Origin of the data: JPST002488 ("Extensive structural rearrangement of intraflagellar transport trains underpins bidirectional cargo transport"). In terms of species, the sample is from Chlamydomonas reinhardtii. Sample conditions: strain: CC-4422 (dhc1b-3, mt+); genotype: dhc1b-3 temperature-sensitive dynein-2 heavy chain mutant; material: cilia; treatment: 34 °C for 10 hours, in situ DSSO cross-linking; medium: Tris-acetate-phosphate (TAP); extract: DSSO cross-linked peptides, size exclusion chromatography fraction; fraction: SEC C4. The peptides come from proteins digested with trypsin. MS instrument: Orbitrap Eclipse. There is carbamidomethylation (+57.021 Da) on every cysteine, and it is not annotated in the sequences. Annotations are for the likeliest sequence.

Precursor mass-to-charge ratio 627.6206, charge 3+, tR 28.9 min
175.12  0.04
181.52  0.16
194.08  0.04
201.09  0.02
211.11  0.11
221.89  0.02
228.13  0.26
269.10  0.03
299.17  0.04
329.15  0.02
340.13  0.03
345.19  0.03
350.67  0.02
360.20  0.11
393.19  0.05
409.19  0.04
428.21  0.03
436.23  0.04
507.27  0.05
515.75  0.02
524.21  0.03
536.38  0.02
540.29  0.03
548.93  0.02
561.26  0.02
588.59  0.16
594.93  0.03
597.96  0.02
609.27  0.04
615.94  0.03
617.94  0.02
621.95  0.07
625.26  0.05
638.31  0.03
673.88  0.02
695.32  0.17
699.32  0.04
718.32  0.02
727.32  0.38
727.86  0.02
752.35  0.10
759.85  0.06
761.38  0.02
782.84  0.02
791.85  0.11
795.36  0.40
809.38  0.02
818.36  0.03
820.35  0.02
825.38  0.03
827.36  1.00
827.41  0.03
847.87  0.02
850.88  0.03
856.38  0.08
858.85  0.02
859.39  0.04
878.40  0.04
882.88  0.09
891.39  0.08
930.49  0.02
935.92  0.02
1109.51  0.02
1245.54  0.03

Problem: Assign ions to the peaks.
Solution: 175.12: y1 | 201.09: int. AE | 211.11: b2-NH3 | 228.13: b2 | 299.17: b3 | 329.15: int. QAE | 345.19: y3-CH4SO | 409.19: y3 | 428.21: b4 | 524.21: y4 | 561.26: y5-CH4SO | 621.95: precursor-NH3+++ | 625.26: y5 | 695.32: y12-CH4SO++ | 718.32: y12-H2O++ | 727.32: y12++ | 759.85: y13-CH4SO++ | 761.38: y7-CH4SO | 782.84: y13-H2O++ | 791.85: y13++ | 795.36: y14-CH4SO++ | 818.36: y14-H2O++ | 825.38: y7 | 827.36: y14++ | 859.39: y15-CH4SO++ | 882.88: y15-NH3++ | 891.39: y15++

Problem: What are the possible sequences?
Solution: {"VQAEPMREDSITDM[Oxidation]SR": 0.85, "VQAEPM[Oxidation]REDSITDMSR": 0.10}
The site of the modification is ambiguous.

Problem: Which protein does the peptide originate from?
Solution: Calcium-dependent protein kinase (CHLRE_19g750597v5, A0A2K3CND8), residues 497 to 512.